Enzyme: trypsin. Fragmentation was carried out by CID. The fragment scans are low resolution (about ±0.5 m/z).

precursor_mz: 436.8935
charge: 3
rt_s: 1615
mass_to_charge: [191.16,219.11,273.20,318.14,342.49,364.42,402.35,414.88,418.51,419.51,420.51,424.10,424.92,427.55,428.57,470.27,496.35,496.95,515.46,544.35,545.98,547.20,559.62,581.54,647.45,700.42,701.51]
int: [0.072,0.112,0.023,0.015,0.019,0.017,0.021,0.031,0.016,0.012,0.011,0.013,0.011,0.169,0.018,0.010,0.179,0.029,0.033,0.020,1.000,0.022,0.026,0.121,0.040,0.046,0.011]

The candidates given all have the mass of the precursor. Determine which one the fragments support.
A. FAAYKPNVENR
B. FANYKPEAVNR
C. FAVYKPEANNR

C, namely FAVYKPEANNR.

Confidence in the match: 99%
Labelled peaks: 700.42 = y6, 414.88 = y7²⁺, 496.35 = y8²⁺, 545.98 = y9²⁺, 581.54 = y10²⁺, 219.11 = b2, 191.16 = a2, 701.51 = y6 isotope